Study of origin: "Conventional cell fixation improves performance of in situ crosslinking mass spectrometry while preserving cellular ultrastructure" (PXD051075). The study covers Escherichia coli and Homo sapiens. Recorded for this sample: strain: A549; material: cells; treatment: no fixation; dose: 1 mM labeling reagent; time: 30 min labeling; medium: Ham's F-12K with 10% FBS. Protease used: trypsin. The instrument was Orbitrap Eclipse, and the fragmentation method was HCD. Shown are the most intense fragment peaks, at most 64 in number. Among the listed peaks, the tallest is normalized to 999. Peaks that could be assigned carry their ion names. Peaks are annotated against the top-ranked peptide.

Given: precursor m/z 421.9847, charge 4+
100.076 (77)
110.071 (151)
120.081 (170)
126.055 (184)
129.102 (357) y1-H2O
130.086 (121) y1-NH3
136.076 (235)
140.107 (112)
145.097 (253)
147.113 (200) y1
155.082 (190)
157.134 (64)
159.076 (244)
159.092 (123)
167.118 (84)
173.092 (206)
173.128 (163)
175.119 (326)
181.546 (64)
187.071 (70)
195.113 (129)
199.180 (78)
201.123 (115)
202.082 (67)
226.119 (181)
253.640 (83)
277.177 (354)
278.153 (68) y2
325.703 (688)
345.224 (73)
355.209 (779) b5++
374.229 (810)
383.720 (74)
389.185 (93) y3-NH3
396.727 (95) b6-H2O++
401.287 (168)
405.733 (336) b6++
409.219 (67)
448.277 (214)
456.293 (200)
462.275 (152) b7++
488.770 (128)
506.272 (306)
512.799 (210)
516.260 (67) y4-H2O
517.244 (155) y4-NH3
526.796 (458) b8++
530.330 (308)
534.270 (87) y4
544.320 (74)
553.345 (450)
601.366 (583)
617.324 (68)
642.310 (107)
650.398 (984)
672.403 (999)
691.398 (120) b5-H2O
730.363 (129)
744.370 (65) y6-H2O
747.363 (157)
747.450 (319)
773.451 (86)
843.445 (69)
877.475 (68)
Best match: RRK[Propionyl]PDTIEVQQMK 0.85
PTMs: propionylation on K3; Formula: C71H125N23O22S; Calculated monoisotopic mass: 1683.9090 Da; Precursor mass error: +0.4 ppm; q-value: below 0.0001; Measured neutral mass: 1683.910 Da